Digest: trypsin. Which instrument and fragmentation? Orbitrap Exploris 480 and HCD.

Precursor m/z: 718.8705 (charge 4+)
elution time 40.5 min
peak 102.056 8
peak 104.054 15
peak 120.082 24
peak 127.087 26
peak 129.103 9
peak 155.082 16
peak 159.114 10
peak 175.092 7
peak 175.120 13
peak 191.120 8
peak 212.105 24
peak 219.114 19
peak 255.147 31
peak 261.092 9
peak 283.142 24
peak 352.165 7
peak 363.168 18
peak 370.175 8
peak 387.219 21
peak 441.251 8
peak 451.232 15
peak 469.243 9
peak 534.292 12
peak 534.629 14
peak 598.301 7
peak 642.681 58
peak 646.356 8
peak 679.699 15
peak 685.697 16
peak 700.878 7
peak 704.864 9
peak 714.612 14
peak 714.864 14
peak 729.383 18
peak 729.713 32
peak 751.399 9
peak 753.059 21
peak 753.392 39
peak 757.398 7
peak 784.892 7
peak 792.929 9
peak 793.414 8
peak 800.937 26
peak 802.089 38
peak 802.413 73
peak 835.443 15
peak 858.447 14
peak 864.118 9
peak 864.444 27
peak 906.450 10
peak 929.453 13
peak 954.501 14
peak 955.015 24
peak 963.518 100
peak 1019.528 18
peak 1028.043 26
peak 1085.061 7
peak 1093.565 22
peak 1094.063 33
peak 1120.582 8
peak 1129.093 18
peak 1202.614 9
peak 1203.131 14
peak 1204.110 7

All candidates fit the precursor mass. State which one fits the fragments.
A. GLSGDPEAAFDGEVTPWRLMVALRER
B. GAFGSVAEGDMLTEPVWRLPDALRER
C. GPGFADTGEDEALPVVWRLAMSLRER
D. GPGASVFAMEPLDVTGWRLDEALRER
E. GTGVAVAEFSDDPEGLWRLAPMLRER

Answer: D (GPGASVFAMEPLDVTGWRLDEALRER). The counts of b and y ions that match are 1 for A, 1 for B, 3 for C, 23 for D and 1 for E.

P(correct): 99%
Peaks accounted for:
  102.056 imm E
  104.054 imm M
  120.082 imm F
  127.087 a2
  155.082 b2
  175.120 y1
  191.120 int. FA-CO
  212.105 b3
  219.114 int. FA
  255.147 a4
  261.092 int. ME
  283.142 b4
  352.165 b5-H2O
  370.175 b5
  387.219 y6++
  441.251 a6
  451.232 b6-H2O
  469.243 b6
  534.292 y13+++
  534.629 y13+++ isotope
  598.301 b7-H2O
  642.681 y16+++
  685.697 y17+++
  700.878 y11++
  714.612 precursor-NH3++++
  714.864 precursor-NH3++++ isotope
  729.383 y18+++
  729.713 y18+++ isotope
  751.399 y12++
  753.059 y19+++
  753.392 y19+++ isotope
  800.937 y13++
  802.089 y20+++
  858.447 y14++
  864.118 y22+++
  955.015 y16-NH3++
  963.518 y16++
  1019.528 y17-NH3++
  1028.043 y17++
  1085.061 y18-NH3++
  1093.565 y18++
  1094.063 y18++ isotope
  1129.093 y19++
  1202.614 y20++